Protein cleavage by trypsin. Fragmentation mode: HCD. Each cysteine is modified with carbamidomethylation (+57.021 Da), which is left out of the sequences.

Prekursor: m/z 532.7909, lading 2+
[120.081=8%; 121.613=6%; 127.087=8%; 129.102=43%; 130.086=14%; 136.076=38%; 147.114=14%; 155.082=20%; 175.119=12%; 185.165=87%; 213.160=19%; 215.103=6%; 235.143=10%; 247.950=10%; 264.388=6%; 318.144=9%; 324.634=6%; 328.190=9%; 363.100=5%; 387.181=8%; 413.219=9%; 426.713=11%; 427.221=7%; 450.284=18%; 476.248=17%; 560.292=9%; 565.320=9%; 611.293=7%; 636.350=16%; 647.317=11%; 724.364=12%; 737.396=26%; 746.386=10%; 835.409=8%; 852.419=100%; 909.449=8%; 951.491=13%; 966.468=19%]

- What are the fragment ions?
  120.081	imm. F
175.119	y1
185.165	a2
213.160	b2
215.103	internal VD
328.190	b3
426.713	y7^2+
450.284	y3
476.248	y8^2+
636.350	y5
737.396	y6
852.419	y7
951.491	y8

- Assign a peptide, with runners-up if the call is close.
  LVDTADKFR
Match probability: 99%
Other contenders: none

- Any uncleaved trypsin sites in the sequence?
  Uncut after K7; total 1.

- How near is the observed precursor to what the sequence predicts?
  The error is +1.0 ppm, given a calculated m/z of 532.7904.

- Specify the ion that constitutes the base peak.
  The peak at m/z 852.419 comes from y7, that is, the last 7 residues (DTADKFR), charge 1+.